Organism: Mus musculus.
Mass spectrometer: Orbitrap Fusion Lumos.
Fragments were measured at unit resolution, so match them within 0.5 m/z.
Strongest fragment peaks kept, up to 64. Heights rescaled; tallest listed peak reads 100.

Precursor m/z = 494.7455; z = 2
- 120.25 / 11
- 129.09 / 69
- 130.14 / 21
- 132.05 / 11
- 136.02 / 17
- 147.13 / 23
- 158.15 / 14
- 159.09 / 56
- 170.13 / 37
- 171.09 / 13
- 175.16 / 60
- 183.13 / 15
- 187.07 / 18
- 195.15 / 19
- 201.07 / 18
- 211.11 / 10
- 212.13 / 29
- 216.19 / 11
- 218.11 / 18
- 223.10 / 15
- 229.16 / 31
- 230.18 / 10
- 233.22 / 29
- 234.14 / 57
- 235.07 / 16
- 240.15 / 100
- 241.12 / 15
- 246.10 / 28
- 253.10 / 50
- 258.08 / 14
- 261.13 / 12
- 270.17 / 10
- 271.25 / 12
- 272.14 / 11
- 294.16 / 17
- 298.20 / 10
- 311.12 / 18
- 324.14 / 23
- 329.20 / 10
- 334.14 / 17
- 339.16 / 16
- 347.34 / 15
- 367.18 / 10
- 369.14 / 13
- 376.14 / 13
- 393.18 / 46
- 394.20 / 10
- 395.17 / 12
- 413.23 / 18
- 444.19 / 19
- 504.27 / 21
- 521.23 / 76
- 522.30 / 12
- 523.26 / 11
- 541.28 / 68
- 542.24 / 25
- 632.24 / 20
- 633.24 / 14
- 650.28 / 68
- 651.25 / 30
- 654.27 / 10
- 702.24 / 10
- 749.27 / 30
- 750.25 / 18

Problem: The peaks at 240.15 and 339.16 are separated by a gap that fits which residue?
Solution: Peak-to-peak difference 99.01; matches valine (V), residue mass 99.07.

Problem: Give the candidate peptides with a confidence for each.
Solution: [Ammonia-loss]-QQVEQFAR [0.99]

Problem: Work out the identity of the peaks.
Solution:
- 175.16: y1
- 212.13: a2
- 223.10: b2-NH3
- 240.15: b2
- 246.10: y2
- 261.13: y4^2+
- 311.12: a3
- 339.16: b3
- 376.14: y3-NH3
- 393.18: y3
- 394.20: y3 13C
- 521.23: y4
- 522.30: y4 13C
- 632.24: y5-H2O
- 650.28: y5
- 651.25: y5 13C
- 749.27: y6
- 750.25: y6 13C